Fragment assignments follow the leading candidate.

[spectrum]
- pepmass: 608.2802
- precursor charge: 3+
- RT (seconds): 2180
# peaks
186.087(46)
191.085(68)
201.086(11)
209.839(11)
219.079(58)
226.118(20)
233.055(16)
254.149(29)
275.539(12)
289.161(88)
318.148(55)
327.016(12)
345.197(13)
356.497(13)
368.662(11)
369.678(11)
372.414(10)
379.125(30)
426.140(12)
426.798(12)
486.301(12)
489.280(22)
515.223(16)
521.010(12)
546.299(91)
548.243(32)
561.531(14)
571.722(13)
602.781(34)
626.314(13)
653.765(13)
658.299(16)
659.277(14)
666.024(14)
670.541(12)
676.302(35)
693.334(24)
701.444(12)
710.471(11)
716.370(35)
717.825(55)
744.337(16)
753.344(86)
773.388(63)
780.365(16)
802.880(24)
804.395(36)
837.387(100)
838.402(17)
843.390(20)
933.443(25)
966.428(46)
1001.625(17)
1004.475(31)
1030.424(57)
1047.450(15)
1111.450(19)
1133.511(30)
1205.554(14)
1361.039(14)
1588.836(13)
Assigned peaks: {"191.085": "a2", "201.086": "EA internal", "219.079": "b2", "254.149": "b3-CH4SO", "289.161": "y2", "318.148": "b3", "548.243": "y5", "602.781": "y11^2+", "626.314": "b7-CH4SO", "659.277": "y6-NH3", "676.302": "y6", "717.825": "y13^2+", "744.337": "y14-H2O^2+", "753.344": "y14^2+", "802.880": "y15^2+", "804.395": "y7", "838.402": "y16^2+", "933.443": "y8", "1004.475": "y9", "1133.511": "y10"}
Suggested sequence: M[Oxidation]AVATEAEAEKQSGDNR
Confidence: secure
Share of listed intensity explained: 45%
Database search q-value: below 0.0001
Protein match: CRISPR-associated protein, TM1801 family (CT1132, Q8KDC2)
Taxon: Chlorobaculum tepidum

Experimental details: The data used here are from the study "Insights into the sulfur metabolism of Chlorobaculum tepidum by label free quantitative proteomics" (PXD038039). The sample analysed here came from Chlorobaculum tepidum TLS. Conditions of this sample: material: whole cell lysate; time: 40 hours post incubation. Enzymatic digestion was performed using trypsin. The experiment used HCD for fragmentation.